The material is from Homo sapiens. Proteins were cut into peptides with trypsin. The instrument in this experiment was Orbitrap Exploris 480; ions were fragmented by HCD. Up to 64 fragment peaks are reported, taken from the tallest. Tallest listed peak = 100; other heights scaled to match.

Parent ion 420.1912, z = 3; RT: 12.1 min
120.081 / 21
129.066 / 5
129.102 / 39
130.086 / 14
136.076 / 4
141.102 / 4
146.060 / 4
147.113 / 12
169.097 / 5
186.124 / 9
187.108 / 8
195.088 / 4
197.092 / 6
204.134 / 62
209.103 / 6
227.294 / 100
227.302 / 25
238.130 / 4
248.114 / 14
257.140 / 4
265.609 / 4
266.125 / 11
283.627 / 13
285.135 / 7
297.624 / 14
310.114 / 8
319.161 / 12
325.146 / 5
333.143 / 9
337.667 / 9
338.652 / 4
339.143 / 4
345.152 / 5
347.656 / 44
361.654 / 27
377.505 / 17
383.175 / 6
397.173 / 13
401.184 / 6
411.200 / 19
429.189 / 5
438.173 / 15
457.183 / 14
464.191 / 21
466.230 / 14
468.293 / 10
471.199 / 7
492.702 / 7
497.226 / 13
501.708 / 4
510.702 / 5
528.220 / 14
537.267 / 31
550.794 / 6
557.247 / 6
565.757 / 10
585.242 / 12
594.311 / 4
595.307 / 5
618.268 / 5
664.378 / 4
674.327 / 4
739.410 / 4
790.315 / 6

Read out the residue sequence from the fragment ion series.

A precursor at m/z 420.1912 with charge 3+ means a neutral mass of 1257.552 Da.

y ions read from the C-terminal end; the starting point is water plus a proton (19.018):
y1 147.113: +128.095 = K
y2 204.134: +57.021 = G
y3 319.161: +115.027 = D
y4 466.230: +147.069 = F
y5 537.267: +71.037 = A
y6 674.327: +137.060 = H
What is left from the last y ion to MH+: 584.23 = residues not identified by this step

b-ion series, N-terminus onward, starting at 1.007 (a proton):
b? 129.066: +128.059 = maybe Q, or A + G; order not shown
b? 266.125: +137.059 = H
b? 438.173: +172.048 = maybe D + G; order not shown
b? 585.242: +147.069 = F

These steps get as far as [gap 128.059]H[gap 172.048]FHAFDGK, leaving the gaps open.

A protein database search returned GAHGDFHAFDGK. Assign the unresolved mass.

128.059 Da is GA, whose residues add up to 128.059.
172.048 Da is GD, whose residues add up to 172.048.
Calculated mass 1257.553 Da; observed 1257.552 Da.

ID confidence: 99%
Peaks accounted for:
mz,ion
204.134,y2
129.102,y1-H2O
537.267,y5
361.654,b7++
120.081,immonium F
411.200,y7++
377.505,y10+++
438.173,b5
130.086,y1-NH3
248.114,b3-H2O
457.183,internal HGDF
528.220,b10++
466.230,y4
397.173,b8++
497.226,y9++
319.161,y3
585.242,b6
147.113,y1
266.125,b3
565.757,y10++
186.124,y2-H2O
337.667,y6++
310.114,internal HGD
187.108,y2-NH3
471.199,internal DFHA
285.135,internal FH
557.247,a6
209.103,internal AH
401.184,y11+++
129.066,b2
195.088,internal HG
257.140,internal FH-CO
238.130,a3
674.327,y6